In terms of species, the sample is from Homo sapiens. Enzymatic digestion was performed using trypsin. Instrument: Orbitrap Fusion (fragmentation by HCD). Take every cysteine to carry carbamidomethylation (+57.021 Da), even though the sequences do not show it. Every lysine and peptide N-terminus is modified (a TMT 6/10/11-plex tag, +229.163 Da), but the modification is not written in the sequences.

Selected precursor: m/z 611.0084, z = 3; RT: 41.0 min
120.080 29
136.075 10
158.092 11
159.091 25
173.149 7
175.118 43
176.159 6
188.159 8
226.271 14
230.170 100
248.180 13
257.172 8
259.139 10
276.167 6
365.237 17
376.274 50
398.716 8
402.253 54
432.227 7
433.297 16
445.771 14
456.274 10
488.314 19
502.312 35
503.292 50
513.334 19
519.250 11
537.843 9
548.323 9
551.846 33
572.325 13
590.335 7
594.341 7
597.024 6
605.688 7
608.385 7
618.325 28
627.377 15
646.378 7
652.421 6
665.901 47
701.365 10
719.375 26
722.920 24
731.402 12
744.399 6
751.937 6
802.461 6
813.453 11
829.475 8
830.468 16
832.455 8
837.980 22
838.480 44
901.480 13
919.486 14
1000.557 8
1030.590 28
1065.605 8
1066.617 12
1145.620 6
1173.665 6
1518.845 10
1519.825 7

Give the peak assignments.
230.170 is cleaved tag, 376.274 is y1, 618.325 is b4, 719.375 is b5, 159.091 is immonium W, 513.334 is y2, 627.377 is y3, 919.486 is b7, 901.480 is b7-H2O, 813.453 is y4, 701.365 is b5-H2O, 832.455 is b6, 1000.557 is b8-H2O, 398.716 is y4-NH3^2, 257.172 is y2^2, 432.227 is b2, 590.335 is a4

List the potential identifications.
SDSVTISVWNHK, 0.99

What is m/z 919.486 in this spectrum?
m/z 919.486 is due to b7, that is, the first 7 residues (SDSVTIS), charge 1+.

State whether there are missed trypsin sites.
None.